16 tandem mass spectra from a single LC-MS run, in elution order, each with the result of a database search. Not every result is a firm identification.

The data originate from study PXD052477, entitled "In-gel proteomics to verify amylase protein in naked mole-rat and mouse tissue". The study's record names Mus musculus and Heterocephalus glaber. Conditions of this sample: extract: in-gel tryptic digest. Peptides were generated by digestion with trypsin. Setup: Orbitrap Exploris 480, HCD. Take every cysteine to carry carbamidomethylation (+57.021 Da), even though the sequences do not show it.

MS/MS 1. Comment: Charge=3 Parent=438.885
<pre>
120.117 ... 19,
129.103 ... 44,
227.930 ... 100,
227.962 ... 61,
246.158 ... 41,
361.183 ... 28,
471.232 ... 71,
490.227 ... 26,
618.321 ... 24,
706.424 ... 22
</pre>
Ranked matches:
1. ARADGPEKEDAR	highly likely, 90%
Elemental formula: C52H87N19O21
Annotated peaks:
471.232  b5
246.158  y2
361.183  y3
490.227  y4
618.321  y5

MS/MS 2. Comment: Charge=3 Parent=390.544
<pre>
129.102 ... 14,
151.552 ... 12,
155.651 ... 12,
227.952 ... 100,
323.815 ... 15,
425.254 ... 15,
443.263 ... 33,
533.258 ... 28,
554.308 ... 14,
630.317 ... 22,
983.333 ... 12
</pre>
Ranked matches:
1. KGVTGPPPDSSK	highly likely, 90%
Elemental formula: C50H84N14O18
Annotated peaks:
443.263  b5
533.258  y5
630.317  y6
425.254  b5-H2O
129.102  y1-H2O

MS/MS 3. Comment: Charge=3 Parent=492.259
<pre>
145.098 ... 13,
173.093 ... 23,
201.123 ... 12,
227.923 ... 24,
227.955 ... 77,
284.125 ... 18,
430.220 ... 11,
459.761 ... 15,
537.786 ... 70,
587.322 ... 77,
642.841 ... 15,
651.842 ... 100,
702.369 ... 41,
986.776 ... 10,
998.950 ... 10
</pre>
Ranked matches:
1. ATEVSKGIRDNER	highly likely, 90%
Elemental formula: C59H103N21O23
Annotated peaks:
651.842  y11 2+
587.322  y10 2+
537.786  y9 2+
702.369  y12 2+
173.093  b2
284.125  b3-H2O
642.841  y11-H2O 2+
145.098  a2
430.220  y7 2+

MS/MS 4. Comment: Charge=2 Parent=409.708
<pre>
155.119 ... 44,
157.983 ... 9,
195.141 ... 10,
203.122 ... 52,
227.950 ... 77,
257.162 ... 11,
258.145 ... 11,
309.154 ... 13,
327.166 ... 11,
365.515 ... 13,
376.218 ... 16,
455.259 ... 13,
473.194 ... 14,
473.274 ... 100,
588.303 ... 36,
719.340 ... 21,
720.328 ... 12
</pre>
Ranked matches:
1. VMDPTQK	almost certain, 99%
Elemental formula: C34H59N9O12S
Annotated peaks:
473.274  y4
203.122  a2
588.303  y5
719.340  y6
376.218  y3
309.154  internal PTQ-H2O
455.259  y4-H2O
258.145  y2-NH3
257.162  y2-H2O
327.166  internal PTQ

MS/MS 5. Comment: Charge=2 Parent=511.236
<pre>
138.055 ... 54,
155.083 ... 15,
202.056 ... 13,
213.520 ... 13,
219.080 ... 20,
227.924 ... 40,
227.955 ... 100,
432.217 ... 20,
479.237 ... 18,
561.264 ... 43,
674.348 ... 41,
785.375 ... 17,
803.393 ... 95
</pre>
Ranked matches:
1. AM[Oxidation]ELEQER	almost certain, 99%
Elemental formula: C40H68N12O17S
Annotated peaks:
803.393  y6
561.264  y4
674.348  y5
432.217  y3
219.080  b2
479.237  prec-CH4SO 2+
785.375  y6-H2O
155.083  b2-CH4SO

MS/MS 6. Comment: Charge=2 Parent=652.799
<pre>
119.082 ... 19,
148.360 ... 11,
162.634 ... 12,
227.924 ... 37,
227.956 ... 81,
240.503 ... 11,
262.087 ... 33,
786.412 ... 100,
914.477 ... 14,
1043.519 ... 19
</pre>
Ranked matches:
1. TCEQPQEVASR	highly likely, 90%
Elemental formula: C51H85N17O21S
Annotated peaks:
786.412  y7
262.087  b2
1043.519  y9
914.477  y8

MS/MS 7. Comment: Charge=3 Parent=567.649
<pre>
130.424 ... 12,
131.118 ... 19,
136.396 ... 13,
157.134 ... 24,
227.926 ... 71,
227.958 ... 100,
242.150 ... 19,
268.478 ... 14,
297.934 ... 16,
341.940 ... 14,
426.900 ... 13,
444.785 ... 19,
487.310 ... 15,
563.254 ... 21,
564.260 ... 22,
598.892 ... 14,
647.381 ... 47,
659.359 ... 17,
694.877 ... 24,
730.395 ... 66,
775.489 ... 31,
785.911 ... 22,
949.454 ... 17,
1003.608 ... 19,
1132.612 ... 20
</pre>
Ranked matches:
1. LQAANAEDIKSGKLSR	almost certain, 99%
Elemental formula: C71H125N23O25
Annotated peaks:
730.395  y14 2+
647.381  y6
775.489  y7
694.877  y13 2+
785.911  y15-NH3 2+
242.150  b2
444.785  y8 2+
659.359  y12 2+

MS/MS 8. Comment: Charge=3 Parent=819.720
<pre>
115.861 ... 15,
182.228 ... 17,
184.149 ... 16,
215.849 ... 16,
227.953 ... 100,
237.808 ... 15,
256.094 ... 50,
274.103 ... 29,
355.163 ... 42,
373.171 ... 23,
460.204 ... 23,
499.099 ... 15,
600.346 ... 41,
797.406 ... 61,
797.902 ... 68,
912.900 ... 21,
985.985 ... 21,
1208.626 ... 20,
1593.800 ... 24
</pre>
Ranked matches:
1. [Acetyl]-SGSVSSSTEPSSNSYETKPTNLR	highly likely, 90%
Elemental formula: C100H161N29O43
Annotated peaks:
256.094  b3-H2O
355.163  b4-H2O
600.346  y5
274.103  b3
1593.800  y14
460.204  b5
373.171  b4
1208.626  y10

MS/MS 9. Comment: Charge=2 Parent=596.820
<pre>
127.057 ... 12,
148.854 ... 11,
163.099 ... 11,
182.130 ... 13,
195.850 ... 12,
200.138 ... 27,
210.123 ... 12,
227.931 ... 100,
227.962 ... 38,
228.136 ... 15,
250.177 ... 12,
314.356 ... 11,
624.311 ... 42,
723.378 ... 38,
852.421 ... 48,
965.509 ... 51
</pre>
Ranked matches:
1. QVIEVTAYNR	highly likely, 90%
Elemental formula: C52H85N15O17
Annotated peaks:
965.509  y8
852.421  y7
624.311  y5
723.378  y6
200.138  a2
228.136  b2
210.123  b2-H2O

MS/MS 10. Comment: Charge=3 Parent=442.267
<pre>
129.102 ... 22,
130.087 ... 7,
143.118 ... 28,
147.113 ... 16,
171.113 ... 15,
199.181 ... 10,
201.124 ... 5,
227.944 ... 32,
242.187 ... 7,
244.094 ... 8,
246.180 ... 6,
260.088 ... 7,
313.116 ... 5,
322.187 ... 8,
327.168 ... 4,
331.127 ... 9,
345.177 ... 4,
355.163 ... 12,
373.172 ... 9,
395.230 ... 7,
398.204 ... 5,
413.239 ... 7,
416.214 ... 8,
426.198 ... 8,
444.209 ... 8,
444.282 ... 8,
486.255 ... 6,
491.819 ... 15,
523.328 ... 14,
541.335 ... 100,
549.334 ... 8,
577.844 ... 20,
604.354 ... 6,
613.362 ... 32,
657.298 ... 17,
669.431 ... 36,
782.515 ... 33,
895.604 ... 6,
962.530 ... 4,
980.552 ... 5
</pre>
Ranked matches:
1. VAGDSLLKPPTVK	almost certain, 99%
Elemental formula: C60H105N15O18
Annotated peaks:
541.335  y5
669.431  y6
782.515  y7
613.362  y12 2+
143.118  a2
129.102  y1-H2O
577.844  y11 2+
147.113  y1
491.819  y9 2+
171.113  b2
523.328  y5-H2O
373.172  internal GDSL
331.127  internal AGDS
244.094  internal AGD
444.282  y4
549.334  y10 2+
260.088  internal GDS
395.230  internal PPTV
130.087  y1-NH3
242.187  internal LK
895.604  y8
604.354  y12-H2O 2+
246.180  y2
201.124  internal SL

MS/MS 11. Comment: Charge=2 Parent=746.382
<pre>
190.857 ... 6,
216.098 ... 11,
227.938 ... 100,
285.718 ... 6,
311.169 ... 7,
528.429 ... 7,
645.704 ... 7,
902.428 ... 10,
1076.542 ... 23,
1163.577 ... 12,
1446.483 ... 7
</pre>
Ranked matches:
1. NTLSPDEVSSLTTK	about even, 60%
Annotated peaks:
1076.542  y10
1163.577  y11
216.098  b2
311.169  b3-H2O

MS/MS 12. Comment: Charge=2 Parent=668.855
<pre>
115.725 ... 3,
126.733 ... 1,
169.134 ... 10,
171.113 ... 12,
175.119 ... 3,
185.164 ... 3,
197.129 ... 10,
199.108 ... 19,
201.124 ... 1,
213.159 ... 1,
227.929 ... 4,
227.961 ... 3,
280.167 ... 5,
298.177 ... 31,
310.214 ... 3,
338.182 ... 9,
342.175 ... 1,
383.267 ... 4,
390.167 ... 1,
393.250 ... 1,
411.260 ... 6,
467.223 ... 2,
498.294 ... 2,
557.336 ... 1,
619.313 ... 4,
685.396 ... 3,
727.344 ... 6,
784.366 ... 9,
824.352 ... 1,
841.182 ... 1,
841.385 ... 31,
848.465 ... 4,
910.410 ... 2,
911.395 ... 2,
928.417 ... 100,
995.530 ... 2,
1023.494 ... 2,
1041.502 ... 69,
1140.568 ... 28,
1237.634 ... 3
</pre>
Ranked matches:
1. VNQFYGAPTAIR	highly likely, 90%
Elemental formula: C61H93N17O17
Annotated peaks:
619.313  y11 2+
848.465  y8
685.396  y7
175.119  y1
1237.634  y11
995.530  y9
342.175  b3
557.336  y5

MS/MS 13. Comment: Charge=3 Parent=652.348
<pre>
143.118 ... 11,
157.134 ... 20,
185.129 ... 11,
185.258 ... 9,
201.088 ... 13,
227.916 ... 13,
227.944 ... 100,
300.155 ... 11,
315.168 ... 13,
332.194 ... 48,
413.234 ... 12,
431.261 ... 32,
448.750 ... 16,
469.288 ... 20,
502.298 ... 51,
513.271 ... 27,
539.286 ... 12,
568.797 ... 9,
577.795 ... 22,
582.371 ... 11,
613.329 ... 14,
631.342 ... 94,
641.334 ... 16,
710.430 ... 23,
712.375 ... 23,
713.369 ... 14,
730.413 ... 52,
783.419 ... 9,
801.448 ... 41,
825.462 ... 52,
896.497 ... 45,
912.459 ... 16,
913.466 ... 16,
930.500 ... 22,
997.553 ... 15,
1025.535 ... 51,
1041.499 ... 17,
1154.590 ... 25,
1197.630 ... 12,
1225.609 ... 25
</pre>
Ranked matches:
1. LAQRLQDAEEAVEAVNAK	almost certain, 99%
Elemental formula: C82H139N25O30
Annotated peaks:
631.342  y6
730.413  y7
825.462  b7
502.298  y5
1025.535  b9
332.194  y3
896.497  b8
801.448  y8
431.261  y4
513.271  b9 2+
1154.590  b10
1225.609  b11
710.430  b6
577.795  b10 2+
930.500  y9
157.134  a2
469.288  b4
448.750  b8 2+
913.466  y9-NH3
912.459  y17-H2O 2+
613.329  y6-H2O
201.088  internal AE
315.168  y3-NH3
413.234  b7 2+
1197.630  a11
185.129  b2
582.371  b5
300.155  internal EAV
568.797  b10-H2O 2+

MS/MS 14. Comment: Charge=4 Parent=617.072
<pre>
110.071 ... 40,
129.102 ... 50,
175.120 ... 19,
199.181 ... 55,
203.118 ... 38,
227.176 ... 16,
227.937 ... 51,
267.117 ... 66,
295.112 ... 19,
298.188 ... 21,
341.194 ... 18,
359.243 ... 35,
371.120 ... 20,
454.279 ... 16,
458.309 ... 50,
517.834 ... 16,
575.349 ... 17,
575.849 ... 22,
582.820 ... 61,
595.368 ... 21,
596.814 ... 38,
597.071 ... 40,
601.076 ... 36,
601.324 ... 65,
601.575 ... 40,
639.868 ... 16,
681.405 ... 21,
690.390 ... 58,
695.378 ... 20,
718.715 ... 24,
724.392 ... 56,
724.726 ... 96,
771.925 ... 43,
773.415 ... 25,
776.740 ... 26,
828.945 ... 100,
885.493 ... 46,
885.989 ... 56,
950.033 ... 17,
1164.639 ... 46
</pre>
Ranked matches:
1. M[Oxidation]FSGEKINYTEDRAVLHVALR	almost certain, 99%
Elemental formula: C108H173N31O33S
Annotated peaks:
828.945  y14 2+
724.726  y19 3+ isotope
267.117  a2
601.324  prec-CH4SO 4+ isotope
690.390  y12 2+
885.989  y15 2+ isotope
724.392  y19 3+
458.309  y4
885.493  y15 2+
771.925  y13 2+
601.575  prec-CH4SO 4+ 2nd isotope
110.071  Imm-H
601.076  prec-CH4SO 4+
359.243  y3
773.415  y20 3+
575.849  y10 2+ isotope
298.188  y5 2+
595.368  y5
695.378  y18 3+
175.120  y1
295.112  b2
575.349  y10 2+
639.868  y11 2+
517.834  y9 2+
Probably mixed in: LIQDSGAPDGTLNIIHGK (3+, m/z 617.00): b2 227.176, y3 341.194, y4 454.279, y6 681.405, y11 1164.639

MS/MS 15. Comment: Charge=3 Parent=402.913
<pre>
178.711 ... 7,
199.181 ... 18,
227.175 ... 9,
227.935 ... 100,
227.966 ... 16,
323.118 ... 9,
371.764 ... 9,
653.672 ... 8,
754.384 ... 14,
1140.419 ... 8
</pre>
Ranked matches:
1. LLLLDLQHNK	about even, 60%
Annotated peaks:
199.181  a2
754.384  y6
227.175  b2

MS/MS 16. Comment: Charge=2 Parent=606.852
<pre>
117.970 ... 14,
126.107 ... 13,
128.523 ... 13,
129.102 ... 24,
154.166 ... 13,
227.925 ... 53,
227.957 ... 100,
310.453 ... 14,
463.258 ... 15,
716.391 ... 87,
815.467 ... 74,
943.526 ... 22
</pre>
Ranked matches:
1. LGVQVGEELLR	highly likely, 90%
Elemental formula: C53H93N15O17
Annotated peaks:
716.391  y6
815.467  y7
943.526  y8
463.258  y8-H2O 2+